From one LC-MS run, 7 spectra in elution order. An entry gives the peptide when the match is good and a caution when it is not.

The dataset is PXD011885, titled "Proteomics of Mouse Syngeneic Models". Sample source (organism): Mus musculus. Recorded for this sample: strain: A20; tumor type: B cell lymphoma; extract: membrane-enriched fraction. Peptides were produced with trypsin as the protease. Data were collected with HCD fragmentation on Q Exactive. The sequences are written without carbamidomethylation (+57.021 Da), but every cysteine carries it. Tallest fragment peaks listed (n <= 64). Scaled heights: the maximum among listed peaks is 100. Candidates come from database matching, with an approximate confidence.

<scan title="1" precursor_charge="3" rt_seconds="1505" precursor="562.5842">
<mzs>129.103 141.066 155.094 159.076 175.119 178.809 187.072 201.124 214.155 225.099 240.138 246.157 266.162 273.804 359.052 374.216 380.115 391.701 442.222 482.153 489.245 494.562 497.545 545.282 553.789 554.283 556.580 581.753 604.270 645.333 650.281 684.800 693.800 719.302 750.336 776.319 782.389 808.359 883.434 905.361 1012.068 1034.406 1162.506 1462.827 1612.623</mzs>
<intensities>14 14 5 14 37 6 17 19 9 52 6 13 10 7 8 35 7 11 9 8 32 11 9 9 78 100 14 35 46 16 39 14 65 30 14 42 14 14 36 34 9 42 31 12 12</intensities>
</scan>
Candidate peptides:
1) ADLSHKEEGDDDQAR: firm
Neutral mass: 1684.731 Da
Fragment ions:
159.076 a2
175.119 y1
187.072 b2
201.124 internal LS
225.099 internal SH
246.157 y2
266.162 internal HK
374.216 y3
489.245 y4
556.580 p-H2O³⁺
581.753 y10²⁺
604.270 y5
650.281 y11²⁺
684.800 y12-H2O²⁺
693.800 y12²⁺
719.302 y6
750.336 y13²⁺
776.319 y7
905.361 y8
1034.406 y9
1162.506 y10

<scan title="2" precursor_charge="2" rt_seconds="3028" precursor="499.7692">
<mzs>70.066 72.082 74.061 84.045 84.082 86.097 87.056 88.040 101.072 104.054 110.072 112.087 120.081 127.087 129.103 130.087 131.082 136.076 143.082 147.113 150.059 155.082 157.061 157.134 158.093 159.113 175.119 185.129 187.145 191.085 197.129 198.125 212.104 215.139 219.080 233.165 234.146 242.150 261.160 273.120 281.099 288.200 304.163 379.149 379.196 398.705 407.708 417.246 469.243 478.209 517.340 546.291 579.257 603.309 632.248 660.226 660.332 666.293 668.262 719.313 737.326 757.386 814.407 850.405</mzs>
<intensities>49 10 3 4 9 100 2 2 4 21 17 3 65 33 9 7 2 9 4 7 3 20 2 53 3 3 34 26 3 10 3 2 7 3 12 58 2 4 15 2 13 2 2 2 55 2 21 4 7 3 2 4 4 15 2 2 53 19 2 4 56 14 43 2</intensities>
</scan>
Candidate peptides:
1) ALGPGGELER: firm
Neutral mass: 997.524 Da
Fragment ions:
70.066 P immonium
84.045 E-H2O immonium
86.097 L/I immonium
112.087 R-NH3 immonium
127.087 internal GP-CO
155.082 internal GP
157.134 a2
158.093 y1-NH3
175.119 y1
185.129 b2
212.104 internal GPG
242.150 b3
304.163 y2
379.196 y7²⁺
398.705 y8-H2O²⁺
407.708 y8²⁺
417.246 y3
546.291 y4
603.309 y5
660.332 y6
757.386 y7
814.407 y8

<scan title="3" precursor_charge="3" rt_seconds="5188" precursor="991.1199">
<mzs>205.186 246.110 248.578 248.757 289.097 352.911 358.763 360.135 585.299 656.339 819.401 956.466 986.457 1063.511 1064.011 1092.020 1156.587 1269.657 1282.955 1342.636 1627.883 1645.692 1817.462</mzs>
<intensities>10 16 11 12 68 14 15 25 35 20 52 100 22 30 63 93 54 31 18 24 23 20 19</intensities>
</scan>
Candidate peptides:
1) CQASNDIGPGESEEVELTVHYAPEPSR: good
Neutral mass: 2970.338 Da
Fragment ions:
289.097 b2
360.135 b3
585.299 y5
656.339 y6
819.401 y7
956.466 y8
986.457 y17²⁺
1063.511 y19²⁺
1064.011 y19²⁺+i
1092.020 y20²⁺
1156.587 y10
1269.657 y11

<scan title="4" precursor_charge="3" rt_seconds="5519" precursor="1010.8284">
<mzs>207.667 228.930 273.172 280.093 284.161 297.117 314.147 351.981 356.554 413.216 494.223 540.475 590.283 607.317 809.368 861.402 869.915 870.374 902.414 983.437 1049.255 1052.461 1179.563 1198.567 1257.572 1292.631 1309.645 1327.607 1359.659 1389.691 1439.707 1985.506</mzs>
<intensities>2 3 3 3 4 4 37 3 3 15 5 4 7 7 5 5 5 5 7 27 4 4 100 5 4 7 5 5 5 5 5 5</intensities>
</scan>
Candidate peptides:
1) NAQVSGQEPHYASLQQLPVSSSDITDMK: good
Neutral mass: 3029.463 Da
Fragment ions:
284.161 internal PVS
297.117 b3-NH3
314.147 b3
413.216 b4
494.223 y4
590.283 y11²⁺
607.317 y5
809.368 y7
861.402 b16-NH3²⁺
869.915 b16²⁺
983.437 y9
1179.563 y11
1292.631 y12
1309.645 y24²⁺

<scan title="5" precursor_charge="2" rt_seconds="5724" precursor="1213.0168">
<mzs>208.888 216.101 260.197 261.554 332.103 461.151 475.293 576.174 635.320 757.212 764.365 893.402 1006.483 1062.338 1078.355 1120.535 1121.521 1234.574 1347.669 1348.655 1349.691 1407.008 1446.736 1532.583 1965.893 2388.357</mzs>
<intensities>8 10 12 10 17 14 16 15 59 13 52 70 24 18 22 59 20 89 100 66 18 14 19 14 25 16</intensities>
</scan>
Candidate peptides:
1) CGNEDCENVLNNLEECSQIK: firm
Neutral mass: 2424.019 Da
Fragment ions:
216.101 internal SQ
260.197 y2
332.103 b3
461.151 b4
475.293 y4
576.174 b5
635.320 y5
764.365 y6
893.402 y7
1006.483 y8
1078.355 b9
1120.535 y9
1234.574 y10
1347.669 y11
1446.736 y12
1532.583 b13

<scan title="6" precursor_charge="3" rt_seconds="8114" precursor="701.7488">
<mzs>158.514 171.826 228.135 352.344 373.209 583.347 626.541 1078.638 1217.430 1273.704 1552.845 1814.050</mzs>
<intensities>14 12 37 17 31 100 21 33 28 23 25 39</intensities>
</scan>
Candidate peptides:
1) VQFGPVVALNPATLLPLPEK: tentative
Neutral mass: 2102.225 Da
Fragment ions:
228.135 b2
373.209 y3
583.347 y5
1078.638 y10

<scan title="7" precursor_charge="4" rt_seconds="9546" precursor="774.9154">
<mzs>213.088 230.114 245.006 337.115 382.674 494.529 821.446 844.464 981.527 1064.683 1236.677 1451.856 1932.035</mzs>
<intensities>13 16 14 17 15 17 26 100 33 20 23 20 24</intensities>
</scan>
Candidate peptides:
1) DLPDQLLELYQQGFSLAALHPFVQPTR: tentative
Neutral mass: 3095.632 Da
Fragment ions:
213.088 internal PD
844.464 y7
981.527 y8
1236.677 y11